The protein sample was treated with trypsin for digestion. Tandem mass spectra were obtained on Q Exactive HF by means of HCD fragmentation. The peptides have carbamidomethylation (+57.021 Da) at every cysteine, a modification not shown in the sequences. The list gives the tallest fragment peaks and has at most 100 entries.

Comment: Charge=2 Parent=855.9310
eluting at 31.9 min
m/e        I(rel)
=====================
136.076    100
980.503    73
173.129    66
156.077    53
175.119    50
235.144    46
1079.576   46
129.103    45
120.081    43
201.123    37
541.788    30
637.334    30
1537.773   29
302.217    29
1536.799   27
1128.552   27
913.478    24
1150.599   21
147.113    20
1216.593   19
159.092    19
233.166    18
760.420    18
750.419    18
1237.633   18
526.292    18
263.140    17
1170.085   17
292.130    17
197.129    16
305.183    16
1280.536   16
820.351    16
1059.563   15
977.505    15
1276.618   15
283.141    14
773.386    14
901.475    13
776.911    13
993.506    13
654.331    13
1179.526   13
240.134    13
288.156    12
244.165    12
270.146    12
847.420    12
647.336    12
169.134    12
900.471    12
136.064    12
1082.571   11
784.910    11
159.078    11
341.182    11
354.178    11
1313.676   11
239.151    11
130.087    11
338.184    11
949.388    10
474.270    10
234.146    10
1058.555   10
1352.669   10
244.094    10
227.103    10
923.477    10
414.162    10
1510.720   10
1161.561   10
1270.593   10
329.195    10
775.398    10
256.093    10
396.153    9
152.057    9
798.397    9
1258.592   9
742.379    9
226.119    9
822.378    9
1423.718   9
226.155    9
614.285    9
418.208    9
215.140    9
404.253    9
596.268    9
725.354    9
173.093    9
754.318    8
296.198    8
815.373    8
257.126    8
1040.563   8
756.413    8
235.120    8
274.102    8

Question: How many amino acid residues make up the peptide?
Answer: The peptide is 17 residues long.

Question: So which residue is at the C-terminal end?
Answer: Lysine (K)

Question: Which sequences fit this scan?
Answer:
1) SISADSAVGYLNEVASK (0.99)

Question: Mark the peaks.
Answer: y1-H2O (129.103), y1-NH3 (130.087), imm(Y) (136.076), y1 (147.113), a2 (173.129), b2 (201.123), y2 (234.146), int. SAD-H2O (256.093), b3-H2O (270.146), int. SAD (274.102), b3 (288.156), y3 (305.183), b4-H2O (341.182), y4 (404.253), b7-H2O (614.285), y6 (647.336), y7 (760.420), p-NH3^2 (847.420), y8 (923.477), y9 (980.503), y10 (1079.576), y11 (1150.599), b12-NH3 (1161.561), y12 (1237.633), y13 (1352.669), y14 (1423.718), y15 (1510.720)

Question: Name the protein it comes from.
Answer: Apolipoprotein B (APOB, A0A452SJS0, Ursus americanus), residues 3694 to 3710; number of other genes with the same peptide: 1.